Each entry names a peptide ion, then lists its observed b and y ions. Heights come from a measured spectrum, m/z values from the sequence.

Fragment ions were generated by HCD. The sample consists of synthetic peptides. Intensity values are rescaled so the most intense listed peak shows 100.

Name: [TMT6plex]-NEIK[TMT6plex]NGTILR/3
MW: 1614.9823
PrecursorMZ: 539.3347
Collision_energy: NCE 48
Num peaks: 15
175.119 100 y1
288.203 11 y2
344.213 28 b1
401.287 5 y3
472.302 23 b4(2+)
473.256 53 b2
502.335 3 y4
515.832 4 y7(2+)
529.324 13 b5(2+)
557.835 22 b6(2+)
559.356 10 y5
586.340 30 b3
608.359 15 b7(2+)
636.896 2 y9(2+)
673.399 7 y6

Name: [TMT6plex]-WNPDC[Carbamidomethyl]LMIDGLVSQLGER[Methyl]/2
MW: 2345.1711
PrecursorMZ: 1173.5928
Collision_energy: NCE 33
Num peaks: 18
189.135 33 y1
416.250 51 b1
488.283 7 y4
530.292 92 b2
703.373 7 y6
742.372 42 b4
902.403 11 b5
972.547 100 y9
1015.487 11 b6
1087.574 20 y10
1200.658 10 y11
1331.699 15 y12
1374.638 41 b9
1544.744 8 b11
1604.813 19 y14
1643.812 9 b12
1816.893 24 y16
1930.936 9 y17

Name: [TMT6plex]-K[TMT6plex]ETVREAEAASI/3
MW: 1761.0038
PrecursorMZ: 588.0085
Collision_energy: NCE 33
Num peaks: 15
132.102 48 y1
219.134 100 y2
290.171 4 y3
294.218 5 b1(2+)
358.739 13 b2(2+)
409.263 2 b3(2+)
458.797 2 b4(2+)
536.848 3 b5(2+)
601.369 2 b6(2+)
636.887 1 b7(2+)
701.409 18 b8(2+)
736.927 32 b9(2+)
772.446 49 b10(2+)
815.962 26 b11(2+)
1046.548 1 y10

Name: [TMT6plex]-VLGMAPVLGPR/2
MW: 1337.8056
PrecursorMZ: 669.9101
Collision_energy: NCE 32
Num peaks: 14
175.119 8 y1
272.172 4 y2
329.193 7 y3
329.239 100 b1
442.323 39 b2
499.344 15 b3
630.385 21 b4
638.398 18 y6
701.422 45 b5
709.436 12 y7
840.476 8 y8
897.497 54 y9
1010.582 74 y10
1067.648 10 b9

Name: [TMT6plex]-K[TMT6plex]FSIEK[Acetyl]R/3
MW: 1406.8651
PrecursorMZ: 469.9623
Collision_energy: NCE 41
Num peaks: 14
175.119 71 y1
294.218 13 b1(2+)
345.224 100 y2
367.752 15 b2(2+)
411.268 84 b3(2+)
467.810 29 b4(2+)
474.267 13 y3
532.331 63 b5(2+)
587.351 10 y4
617.384 18 b6(2+)
674.383 22 y5
734.497 4 b2
821.452 27 y6
934.613 5 b4

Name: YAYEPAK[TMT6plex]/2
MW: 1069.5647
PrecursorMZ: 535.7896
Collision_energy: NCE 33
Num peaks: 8
235.108 25 b2
376.276 13 y1
398.171 14 b3
447.313 9 y2
527.214 3 b4
544.366 100 y3
673.408 11 y4
836.472 6 y5

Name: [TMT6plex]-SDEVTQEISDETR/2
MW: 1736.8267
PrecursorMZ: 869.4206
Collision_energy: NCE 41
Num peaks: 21
175.119 69 y1
276.167 98 y2
317.202 19 b1
405.209 74 y3
432.229 89 b2
520.236 7 y4
561.272 100 b3
607.268 16 y5
660.340 61 b4
720.352 22 y6
761.388 29 b5
849.395 9 y7
889.446 29 b6
977.453 7 y8
1018.489 39 b7
1078.501 12 y9
1131.573 5 b8
1177.570 12 y10
1306.612 18 y11
1333.632 6 b10
1421.639 5 y12

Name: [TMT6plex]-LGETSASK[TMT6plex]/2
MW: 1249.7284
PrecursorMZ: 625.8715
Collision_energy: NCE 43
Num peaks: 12
343.254 66 b1
376.276 100 y1
400.276 27 b2
463.308 62 y2
529.318 54 b3
534.345 76 y3
621.377 44 y4
630.366 25 b4
717.398 46 b5
722.425 52 y5
875.467 40 b7
908.489 70 y7

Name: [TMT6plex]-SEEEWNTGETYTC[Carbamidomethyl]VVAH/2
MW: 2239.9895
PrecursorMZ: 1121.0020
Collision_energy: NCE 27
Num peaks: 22
156.077 100 y1
227.114 63 y2
326.182 41 y3
425.251 13 y4
446.245 7 b2
575.287 7 b3
585.281 12 y5
686.329 9 y6
704.330 22 b4
769.341 36 y13(2+)
849.392 8 y7
890.409 17 b5
950.440 7 y8
1004.452 20 b6
1105.500 24 b7
1136.504 6 y10
1162.521 6 b8
1291.564 29 b9
1392.612 11 b10
1537.674 7 y13
1555.675 15 b11
1656.723 8 b12

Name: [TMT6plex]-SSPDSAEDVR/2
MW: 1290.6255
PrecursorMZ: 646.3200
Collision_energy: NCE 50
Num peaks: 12
175.119 52 y1
274.187 100 y2
317.202 17 b1
389.214 4 y3
404.234 15 b2
518.257 1 y4
616.314 20 b4
676.326 8 y6
703.346 7 b5
774.383 3 b6
903.426 1 b7
1018.453 1 b8

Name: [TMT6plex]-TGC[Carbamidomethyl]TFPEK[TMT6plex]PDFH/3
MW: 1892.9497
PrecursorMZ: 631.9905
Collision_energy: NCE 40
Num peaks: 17
156.077 100 y1
303.145 28 y2
331.218 11 b1
388.239 19 b2
418.172 4 y3
436.745 2 y5(2+)
515.225 12 y4
548.270 42 b3
549.793 2 y7(2+)
623.327 1 y8(2+)
649.318 40 b4
690.373 8 b8(2+)
796.413 39 b10(2+)
872.483 4 y5
1001.525 2 y6
1022.481 6 b7
1098.578 6 y7

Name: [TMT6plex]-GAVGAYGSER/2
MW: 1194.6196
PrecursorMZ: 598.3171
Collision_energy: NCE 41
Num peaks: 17
175.119 82 y1
287.192 24 b1
304.162 6 y2
358.229 42 b2
391.194 3 y3
448.215 10 y4
457.297 29 b3
514.319 49 b4
585.356 100 b5
611.278 7 y5
682.315 6 y6
739.337 27 y7
748.419 25 b6
805.441 27 b7
838.405 15 y8
892.473 15 b8
909.442 11 y9